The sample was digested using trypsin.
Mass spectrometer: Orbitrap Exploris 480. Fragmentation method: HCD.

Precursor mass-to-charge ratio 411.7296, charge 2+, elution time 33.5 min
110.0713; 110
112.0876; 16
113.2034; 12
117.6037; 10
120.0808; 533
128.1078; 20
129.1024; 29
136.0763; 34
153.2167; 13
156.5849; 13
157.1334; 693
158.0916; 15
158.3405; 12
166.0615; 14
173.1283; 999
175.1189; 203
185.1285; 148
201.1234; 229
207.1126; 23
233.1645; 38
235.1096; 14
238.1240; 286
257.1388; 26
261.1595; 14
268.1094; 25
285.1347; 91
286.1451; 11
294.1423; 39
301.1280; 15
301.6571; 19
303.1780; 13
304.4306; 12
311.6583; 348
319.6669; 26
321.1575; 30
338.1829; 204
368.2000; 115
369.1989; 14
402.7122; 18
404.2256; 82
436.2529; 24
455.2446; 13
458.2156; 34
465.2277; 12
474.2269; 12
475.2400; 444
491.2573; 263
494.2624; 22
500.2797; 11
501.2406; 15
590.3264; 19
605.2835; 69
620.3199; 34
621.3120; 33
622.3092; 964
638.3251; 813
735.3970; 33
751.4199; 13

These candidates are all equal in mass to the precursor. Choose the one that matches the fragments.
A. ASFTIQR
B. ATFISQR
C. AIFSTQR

Option C: AIFSTQR.

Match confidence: 99%
Marked peaks: y5+ 638.33, a2+ 157.13, imm. F 120.08, y4+ 491.26, y1+ 175.12, b2+ 185.13, y3+ 404.23, y5-H2O+ 620.32, y5++ 319.67, imm. R-NH3 112.09, y1-NH3+ 158.09, y2+ 303.18, y4-NH3+ 474.23